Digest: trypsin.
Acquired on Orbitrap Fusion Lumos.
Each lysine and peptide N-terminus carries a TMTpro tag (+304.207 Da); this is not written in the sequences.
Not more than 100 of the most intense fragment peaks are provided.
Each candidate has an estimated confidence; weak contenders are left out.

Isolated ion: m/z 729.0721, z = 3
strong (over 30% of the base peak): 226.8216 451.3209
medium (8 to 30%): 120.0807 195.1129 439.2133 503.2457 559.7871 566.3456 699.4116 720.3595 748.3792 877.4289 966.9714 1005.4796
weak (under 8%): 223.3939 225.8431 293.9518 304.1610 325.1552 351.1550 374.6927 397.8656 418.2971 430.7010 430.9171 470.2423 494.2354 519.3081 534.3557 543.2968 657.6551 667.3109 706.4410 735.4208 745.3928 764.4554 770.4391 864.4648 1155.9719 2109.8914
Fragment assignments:
451.3209 y1
519.3081 b2
534.3557 y2-64
699.4116 y3
706.4410 y4-64
748.3792 b4
770.4391 y4
877.4289 b5
1005.4796 b6
Hits: {"DVNDEQLALIATM[+15.9949]K": 0.99}
Monoisotopic mass: 2184.1957 Da
Error: -0.6 ppm
Bond coverage: 7 of 13
Neutral mass: 2184.194 Da
Order taken from the database: D1-V2, N3-D4, L7-I10, T12-M13